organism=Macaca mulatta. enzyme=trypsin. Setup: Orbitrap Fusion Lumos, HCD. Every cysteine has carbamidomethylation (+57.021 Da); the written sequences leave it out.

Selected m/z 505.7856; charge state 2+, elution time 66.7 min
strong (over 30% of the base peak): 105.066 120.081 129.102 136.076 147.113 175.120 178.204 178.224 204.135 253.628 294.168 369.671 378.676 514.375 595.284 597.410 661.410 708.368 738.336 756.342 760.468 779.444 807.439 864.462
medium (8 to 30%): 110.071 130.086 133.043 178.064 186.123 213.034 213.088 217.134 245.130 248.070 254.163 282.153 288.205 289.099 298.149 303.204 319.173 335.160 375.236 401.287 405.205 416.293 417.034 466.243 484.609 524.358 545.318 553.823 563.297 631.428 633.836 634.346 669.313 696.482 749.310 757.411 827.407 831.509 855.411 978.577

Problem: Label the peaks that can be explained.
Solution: y1 = 147.113; y2 = 204.135; y3 = 303.204; y4 = 416.293; y7 = 757.411; b2 = 254.163; b5 = 595.284; b5^2+ = 298.149; b6 = 708.368; b7 = 807.439; b8 = 864.462; y1-H2O = 129.102; y1-NH3 = 130.086; y2-H2O = 186.123; a7 = 779.444

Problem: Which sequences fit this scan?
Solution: PRPEDLVGK
Estimated probability: 0.98
Lower-ranked matches: none

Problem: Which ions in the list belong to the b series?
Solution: b2, b5, b6, b7 and b8.

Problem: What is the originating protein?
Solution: Complement C3 (C3, H9EXI6), residues 314 to 322; number of other genes with the same peptide: 1.

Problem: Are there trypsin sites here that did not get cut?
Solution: Missed cleavages: none.

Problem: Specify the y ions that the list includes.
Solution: y1, y2, y3, y4 and y7.